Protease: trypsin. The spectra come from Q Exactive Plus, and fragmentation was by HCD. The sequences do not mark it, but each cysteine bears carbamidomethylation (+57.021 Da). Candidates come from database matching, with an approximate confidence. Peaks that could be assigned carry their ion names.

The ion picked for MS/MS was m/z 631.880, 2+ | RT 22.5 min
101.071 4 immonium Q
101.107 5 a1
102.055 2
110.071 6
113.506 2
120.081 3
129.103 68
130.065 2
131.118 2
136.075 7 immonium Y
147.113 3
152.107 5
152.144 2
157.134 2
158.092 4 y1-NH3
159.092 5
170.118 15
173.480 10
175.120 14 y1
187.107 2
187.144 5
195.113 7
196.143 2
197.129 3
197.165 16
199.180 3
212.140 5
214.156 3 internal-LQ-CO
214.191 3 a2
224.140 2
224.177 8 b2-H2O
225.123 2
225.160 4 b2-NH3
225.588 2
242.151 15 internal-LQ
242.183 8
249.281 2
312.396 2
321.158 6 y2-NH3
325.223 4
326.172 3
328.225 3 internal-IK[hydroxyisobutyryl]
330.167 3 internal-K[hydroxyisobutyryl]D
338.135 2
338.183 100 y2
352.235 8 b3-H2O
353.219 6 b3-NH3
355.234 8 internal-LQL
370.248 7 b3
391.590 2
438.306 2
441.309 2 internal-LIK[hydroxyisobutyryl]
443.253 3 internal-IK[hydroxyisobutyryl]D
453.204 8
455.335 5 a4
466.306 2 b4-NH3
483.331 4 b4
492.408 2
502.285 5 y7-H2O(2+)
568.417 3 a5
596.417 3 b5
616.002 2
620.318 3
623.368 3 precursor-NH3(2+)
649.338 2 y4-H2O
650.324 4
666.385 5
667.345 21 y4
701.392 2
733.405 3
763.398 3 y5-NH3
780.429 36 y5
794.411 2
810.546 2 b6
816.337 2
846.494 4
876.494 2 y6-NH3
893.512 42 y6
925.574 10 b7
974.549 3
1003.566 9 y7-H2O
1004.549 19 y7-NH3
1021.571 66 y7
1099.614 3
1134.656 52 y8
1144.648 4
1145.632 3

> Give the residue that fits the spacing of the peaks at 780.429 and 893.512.
Subtraction gives 113.083, which matches the residue mass of leucine or isoleucine (L/I) (113.084).

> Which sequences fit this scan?
KLQLIK[hydroxyisobutyryl]DYR
Est. probability: 0.90

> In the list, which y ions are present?
y1, y2, y4, y5, y6, y7 and y8.